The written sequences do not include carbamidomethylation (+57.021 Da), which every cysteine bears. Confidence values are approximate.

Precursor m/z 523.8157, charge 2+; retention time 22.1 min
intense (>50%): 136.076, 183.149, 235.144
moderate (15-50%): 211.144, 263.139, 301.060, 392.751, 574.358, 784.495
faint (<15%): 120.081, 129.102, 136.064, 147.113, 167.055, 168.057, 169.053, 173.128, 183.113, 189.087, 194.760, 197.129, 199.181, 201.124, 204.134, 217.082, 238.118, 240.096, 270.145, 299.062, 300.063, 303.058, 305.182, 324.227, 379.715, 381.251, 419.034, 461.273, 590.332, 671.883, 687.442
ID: VYPILGVTGK
ID confidence: 99%
Other possibilities: none in contention
Chemical formula: C50H83N11O13 | Monoisotopic mass: 1045.6172 Da | Precursor mass error: -0.3 ppm | Bond coverage: 7 of 9 | Precursor neutral mass: 1045.617 Da | Order not shown by the fragments: V1-Y2, G6-V7
Peak annotations: y1-H2O (129.102) | imm Y (136.076) | y1 (147.113) | int VT-CO (173.128) | int VT-H2O (183.113) | int PI-CO (183.149) | int VT (201.124) | y2 (204.134) | int PI (211.144) | a2 (235.144) | b2 (263.139) | y3 (305.182) | int PIL (324.227) | int PILG (381.251) | y8²⁺ (392.751) | y5 (461.273) | y6 (574.358) | y7 (687.442) | y8 (784.495)

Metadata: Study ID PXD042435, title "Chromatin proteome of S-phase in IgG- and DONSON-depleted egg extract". Material from Xenopus laevis was analysed. Sample details: material: egg extract replicating chromatin; fraction: band 09. Protease: trypsin. Measurements were performed with Orbitrap Fusion Lumos as the instrument.